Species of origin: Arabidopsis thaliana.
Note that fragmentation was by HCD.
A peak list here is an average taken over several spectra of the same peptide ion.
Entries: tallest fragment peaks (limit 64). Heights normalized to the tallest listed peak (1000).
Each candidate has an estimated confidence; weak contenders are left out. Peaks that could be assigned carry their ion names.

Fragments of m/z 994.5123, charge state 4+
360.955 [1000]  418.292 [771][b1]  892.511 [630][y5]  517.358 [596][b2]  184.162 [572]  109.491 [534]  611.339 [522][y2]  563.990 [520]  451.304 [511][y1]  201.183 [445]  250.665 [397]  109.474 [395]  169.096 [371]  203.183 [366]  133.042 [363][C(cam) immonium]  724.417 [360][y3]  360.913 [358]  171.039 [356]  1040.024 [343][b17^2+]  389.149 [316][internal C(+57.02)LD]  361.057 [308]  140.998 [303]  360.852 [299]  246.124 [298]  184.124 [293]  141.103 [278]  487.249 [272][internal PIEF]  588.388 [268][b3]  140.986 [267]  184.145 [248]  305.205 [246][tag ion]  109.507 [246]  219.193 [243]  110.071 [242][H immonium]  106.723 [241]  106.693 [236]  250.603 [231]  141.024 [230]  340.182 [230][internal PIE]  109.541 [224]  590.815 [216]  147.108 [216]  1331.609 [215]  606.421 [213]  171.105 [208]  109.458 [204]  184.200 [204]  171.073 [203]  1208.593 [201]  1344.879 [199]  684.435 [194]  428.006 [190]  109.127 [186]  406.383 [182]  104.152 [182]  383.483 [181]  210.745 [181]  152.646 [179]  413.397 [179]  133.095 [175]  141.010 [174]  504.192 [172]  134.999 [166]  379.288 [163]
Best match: (+304.21)-IVAC(+57.02)EGDTNPALGHPIEFIC(+57.02)LDLNEPAIC(+57.02)K(+304.21)
P(correct): 0.90
Modifications: an iTRAQ 8-plex tag on the N-terminus, carbamidomethylation on C4, carbamidomethylation on C20, carbamidomethylation on C29 and an iTRAQ 8-plex tag on K30
Molecular formula: C160[13C]14H280N44[15N]2O53S3
Monoisotopic mass: 3974.0201 Da
Source protein: NADH dehydrogenase [ubiquinone] iron-sulfur protein 6, mitochondrial (At3g03070, Q9M9M6)
Residues whose order the peaks leave open: C4-E17, F18-E25, P26-A27